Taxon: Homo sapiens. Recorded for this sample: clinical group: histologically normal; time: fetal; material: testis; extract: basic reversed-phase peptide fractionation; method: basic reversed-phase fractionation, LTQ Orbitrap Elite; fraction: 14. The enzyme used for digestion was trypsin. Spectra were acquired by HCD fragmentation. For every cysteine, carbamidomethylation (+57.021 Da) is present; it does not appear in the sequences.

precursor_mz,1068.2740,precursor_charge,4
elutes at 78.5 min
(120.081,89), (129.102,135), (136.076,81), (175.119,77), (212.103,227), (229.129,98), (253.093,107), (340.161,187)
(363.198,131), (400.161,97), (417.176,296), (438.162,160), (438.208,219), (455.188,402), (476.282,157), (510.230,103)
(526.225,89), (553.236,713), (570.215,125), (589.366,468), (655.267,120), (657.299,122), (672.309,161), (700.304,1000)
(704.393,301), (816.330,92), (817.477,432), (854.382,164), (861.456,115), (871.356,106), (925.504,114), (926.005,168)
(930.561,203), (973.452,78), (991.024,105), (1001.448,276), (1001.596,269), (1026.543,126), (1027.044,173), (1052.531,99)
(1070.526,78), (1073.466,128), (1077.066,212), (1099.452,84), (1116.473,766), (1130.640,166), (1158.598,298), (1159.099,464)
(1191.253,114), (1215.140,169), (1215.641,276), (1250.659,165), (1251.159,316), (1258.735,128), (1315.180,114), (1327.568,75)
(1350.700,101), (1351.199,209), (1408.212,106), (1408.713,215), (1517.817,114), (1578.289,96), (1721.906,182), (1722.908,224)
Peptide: (carb)-GSIHDFPGFDPNQDAEALYTAMKGFGSDKEAILDIITSR (confident, 99%)
Chemical formula: C188H285N49O63S
Calculated monoisotopic mass: 4269.0325 Da
Precursor mass error: +8.1 ppm
From protein: Annexin A6 (ANXA6, P08133)
Protein positions: 12-50
Fragment assignments: b6 = 700.30; b10 = 1116.47; b5 = 553.24; y5 = 589.37; y21++ iso1 = 1159.10; y7 = 817.48; int DPNQ = 455.19; y23++ iso1 = 1251.16; y6 = 704.39; y21++ = 1158.60; int DFPG = 417.18; b9 = 1001.45; y22++ iso1 = 1215.64; y9 = 1001.60; int PN = 212.10; y16 iso1 = 1722.91; b4 = 438.21; y26++ iso1 = 1408.71; y20++ = 1077.07; y25++ iso1 = 1351.20; y8 = 930.56; int PNQ = 340.16; y16 = 1721.91; y19++ iso1 = 1027.04; y22++ = 1215.14; y17++ iso1 = 926.01; y10 = 1130.64; y23++ = 1250.66; b8 = 854.38; a6 = 672.31; y4 = 476.28; y3 = 363.20; y11 = 1258.74; y19++ = 1026.54; int PNQDAE = 655.27; y16++ = 861.46; y24++ = 1315.18; y14 = 1517.82; y17++ = 925.50; int HD = 253.09; y26++ = 1408.21; y18++ = 991.02; y25++ = 1350.70; int HDF = 400.16; int PNQDA = 526.23; F immonium = 120.08; Y immonium = 136.08; a9 = 973.45; y1 = 175.12; b12 = 1327.57